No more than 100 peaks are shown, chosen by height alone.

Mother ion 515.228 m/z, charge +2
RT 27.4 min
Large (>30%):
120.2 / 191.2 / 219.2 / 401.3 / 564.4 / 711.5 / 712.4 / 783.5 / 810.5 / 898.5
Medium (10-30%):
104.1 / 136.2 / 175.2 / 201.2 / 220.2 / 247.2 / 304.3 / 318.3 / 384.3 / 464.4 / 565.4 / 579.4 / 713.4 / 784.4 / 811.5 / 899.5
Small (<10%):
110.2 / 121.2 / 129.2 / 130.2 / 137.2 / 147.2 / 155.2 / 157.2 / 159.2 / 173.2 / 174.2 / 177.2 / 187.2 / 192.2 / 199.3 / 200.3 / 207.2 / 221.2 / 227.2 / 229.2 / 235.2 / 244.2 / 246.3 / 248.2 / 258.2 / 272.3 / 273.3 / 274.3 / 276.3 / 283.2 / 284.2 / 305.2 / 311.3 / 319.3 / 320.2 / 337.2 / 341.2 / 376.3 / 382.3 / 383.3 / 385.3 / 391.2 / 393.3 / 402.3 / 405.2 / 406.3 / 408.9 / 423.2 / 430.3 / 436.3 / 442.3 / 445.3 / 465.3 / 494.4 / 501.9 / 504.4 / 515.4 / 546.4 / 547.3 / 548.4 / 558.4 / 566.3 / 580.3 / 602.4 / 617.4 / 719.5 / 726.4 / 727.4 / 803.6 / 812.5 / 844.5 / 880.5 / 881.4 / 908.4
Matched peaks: 175.2 (y1); 246.3 (y2); 393.3 (y3); 464.4 (y4); 579.4 (y5); 726.4 (y6); 783.5 (y7); 898.5 (y8); 247.2 (b2); 304.3 (b3); 566.3 (b5); 784.4 (b7); 157.2 (y1-H2O); 376.3 (y3-NH3); 880.5 (y8-H2O); 219.2 (a2); 276.3 (a3); 120.2 (imm. F); 465.3 (y4 M+1); 580.3 (y5 M+1); 727.4 (y6 M+1); 899.5 (y8 M+1)
Assignment: MDGFDAFAR
Conf.: 0.99
Alternative assignments: none found
Molecular formula: C45H64N12O14S
Theoretical neutral mass: 1028.4386 Da
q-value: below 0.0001
Protein match: Response regulator receiver protein (Nmar_1206, A9A5U7)
Position in protein: 83-91
Precursor neutral mass: 1028.441 Da

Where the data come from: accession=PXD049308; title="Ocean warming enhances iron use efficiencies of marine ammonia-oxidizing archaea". Taxon: Nitrosopumilus maritimus SCM1. The sample: strain: SCM1; material: whole cells; medium: trace metal clean medium with 1 mM ammonia. Digestion was done with trypsin. Spectra from Orbitrap Fusion. The fragment scans are low resolution (about ±0.5 m/z).